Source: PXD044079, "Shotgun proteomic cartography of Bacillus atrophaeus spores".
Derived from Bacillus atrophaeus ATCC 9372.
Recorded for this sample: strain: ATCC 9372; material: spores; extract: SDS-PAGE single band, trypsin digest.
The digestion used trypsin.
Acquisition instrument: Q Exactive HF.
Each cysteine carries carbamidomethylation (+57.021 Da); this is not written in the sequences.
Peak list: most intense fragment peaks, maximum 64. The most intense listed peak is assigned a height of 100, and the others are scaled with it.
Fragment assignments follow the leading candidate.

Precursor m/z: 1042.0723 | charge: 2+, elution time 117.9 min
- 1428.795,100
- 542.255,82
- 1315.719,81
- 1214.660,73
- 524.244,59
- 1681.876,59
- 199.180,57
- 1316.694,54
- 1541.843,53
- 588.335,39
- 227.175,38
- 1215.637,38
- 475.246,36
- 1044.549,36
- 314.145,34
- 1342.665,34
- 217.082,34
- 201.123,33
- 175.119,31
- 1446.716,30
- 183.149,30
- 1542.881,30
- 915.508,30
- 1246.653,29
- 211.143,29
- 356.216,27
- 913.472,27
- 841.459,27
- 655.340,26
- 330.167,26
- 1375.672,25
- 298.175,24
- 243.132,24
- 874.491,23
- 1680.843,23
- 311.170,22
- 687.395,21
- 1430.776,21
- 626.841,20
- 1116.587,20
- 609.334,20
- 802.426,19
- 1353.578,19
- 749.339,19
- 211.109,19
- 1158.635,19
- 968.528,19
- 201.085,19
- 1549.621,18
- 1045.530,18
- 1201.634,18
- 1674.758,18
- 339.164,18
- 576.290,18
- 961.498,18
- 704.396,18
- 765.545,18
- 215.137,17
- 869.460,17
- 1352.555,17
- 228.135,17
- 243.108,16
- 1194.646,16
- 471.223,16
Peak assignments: 475.246: y4, 588.335: y5, 687.395: y6, 802.426: y7, 915.508: y8, 1044.549: y9, 1214.660: y11, 1315.719: y12, 1428.795: y13, 471.223: b4, 542.255: b5, 655.340: b6, 869.460: b8, 968.528: y18-H2O++, 211.109: b2-H2O, 339.164: b3-H2O, 524.244: b5-H2O, 201.123: a2, 314.145: internal QNA, 356.216: internal IEL
Likeliest peptide: EVQNAILTGIELDVLAEQK
Assignment confidence: 99%
Modified residues: none | Theoretical neutral mass: 2082.1208 Da | Precursor error: +4.4 ppm | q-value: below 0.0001 | Organism: Bacillus atrophaeus | Precursor neutral mass: 2082.130 Da | Stretches of unproven order: E1-N4, G9-I10, A16-K19